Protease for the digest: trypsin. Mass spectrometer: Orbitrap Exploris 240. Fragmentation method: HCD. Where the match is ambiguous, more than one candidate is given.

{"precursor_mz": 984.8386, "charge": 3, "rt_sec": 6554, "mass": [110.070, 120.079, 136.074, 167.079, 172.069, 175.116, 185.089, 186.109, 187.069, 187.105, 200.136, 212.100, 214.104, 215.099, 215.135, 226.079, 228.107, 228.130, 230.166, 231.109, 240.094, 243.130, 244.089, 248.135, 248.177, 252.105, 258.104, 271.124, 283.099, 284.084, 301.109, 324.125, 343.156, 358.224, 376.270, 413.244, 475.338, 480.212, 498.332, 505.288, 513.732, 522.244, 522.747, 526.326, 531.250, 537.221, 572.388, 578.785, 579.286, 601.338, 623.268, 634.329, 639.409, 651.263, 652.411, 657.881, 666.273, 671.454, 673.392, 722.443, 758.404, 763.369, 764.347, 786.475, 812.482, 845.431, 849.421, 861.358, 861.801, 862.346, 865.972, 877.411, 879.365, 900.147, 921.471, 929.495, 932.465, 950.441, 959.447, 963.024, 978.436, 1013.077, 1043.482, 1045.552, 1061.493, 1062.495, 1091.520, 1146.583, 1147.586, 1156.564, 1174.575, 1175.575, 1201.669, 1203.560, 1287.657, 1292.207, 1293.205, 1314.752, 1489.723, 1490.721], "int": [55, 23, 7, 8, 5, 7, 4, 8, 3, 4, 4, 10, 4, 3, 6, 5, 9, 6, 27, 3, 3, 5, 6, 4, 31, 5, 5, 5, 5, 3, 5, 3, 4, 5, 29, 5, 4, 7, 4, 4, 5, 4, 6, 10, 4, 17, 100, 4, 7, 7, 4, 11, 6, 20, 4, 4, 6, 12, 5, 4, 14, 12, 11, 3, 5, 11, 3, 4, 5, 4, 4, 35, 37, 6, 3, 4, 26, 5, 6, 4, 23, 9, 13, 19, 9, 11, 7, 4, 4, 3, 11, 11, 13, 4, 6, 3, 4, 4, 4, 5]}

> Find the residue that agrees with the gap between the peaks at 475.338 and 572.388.
Peak-to-peak difference 97.050; matches proline (P), residue mass 97.053.

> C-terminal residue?
K (lysine).

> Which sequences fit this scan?
(+229.16)-QFEENPSIISDLTGTSM(+15.99)WVPVK(+229.16)
Estimated probability: 99%

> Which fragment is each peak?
{"120.079": "Imm-F", "230.166": "whole tag", "358.224": "b1", "376.270": "y1", "475.338": "y2", "505.288": "b2", "572.388": "y3", "634.329": "b3", "671.454": "y4", "763.369": "b4", "849.421": "a5", "877.411": "b5", "1043.482": "b7-H2O", "1061.493": "b7", "1062.495": "b7 iso1", "1146.583": "a8", "1147.586": "a8 iso1", "1156.564": "b8-H2O", "1174.575": "b8", "1175.575": "b8 iso1", "1287.657": "b9", "1489.723": "b11", "1490.721": "b11 iso1"}

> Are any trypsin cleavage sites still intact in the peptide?
None.

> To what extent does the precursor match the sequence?
Since the calculated m/z is 984.8525, the error works out to -14.1 ppm.